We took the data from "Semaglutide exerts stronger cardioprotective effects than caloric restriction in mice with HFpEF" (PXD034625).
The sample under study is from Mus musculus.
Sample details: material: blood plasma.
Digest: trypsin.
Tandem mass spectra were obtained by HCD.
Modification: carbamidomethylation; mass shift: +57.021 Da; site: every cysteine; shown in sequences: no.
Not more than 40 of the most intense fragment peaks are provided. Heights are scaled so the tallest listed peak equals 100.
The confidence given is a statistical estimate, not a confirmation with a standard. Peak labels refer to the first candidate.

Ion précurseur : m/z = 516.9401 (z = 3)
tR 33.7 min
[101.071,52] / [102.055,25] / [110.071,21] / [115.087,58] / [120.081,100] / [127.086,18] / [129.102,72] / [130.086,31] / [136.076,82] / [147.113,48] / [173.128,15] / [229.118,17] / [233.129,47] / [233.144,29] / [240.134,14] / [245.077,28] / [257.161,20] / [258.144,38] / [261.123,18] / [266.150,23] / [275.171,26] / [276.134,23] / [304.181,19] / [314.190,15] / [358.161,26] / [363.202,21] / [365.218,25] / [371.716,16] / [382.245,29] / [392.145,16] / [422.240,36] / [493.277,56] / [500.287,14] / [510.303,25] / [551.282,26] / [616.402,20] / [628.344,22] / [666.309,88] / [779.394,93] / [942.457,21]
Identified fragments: 147.113 (y1) | 275.171 (y2) | 422.240 (y3) | 551.282 (y4) | 666.309 (y5) | 779.394 (y6) | 942.457 (y7) | 382.245 (b3) | 510.303 (b4) | 304.181 (b5++) | 129.102 (y1-H2O) | 130.086 (y1-NH3) | 257.161 (y2-H2O) | 258.144 (y2-NH3) | 266.150 (b2-NH3) | 365.218 (b3-NH3) | 493.277 (b4-NH3) | 127.086 (a1) | 229.118 (LD internal) | 233.129 (PY-CO internal) | 245.077 (DE internal) | 261.123 (PY internal) | 276.134 (FQ internal) | 358.161 (LDE internal) | 392.145 (DEF internal) | 101.071 (imm. Q) | 102.055 (imm. E) | 120.081 (imm. F) | 136.076 (imm. Y)
Interpretation: [Delta:H(2)C(2)]-QKVQPYLDEFQK (low, 60%)
Precursor neutral mass: 1547.798 Da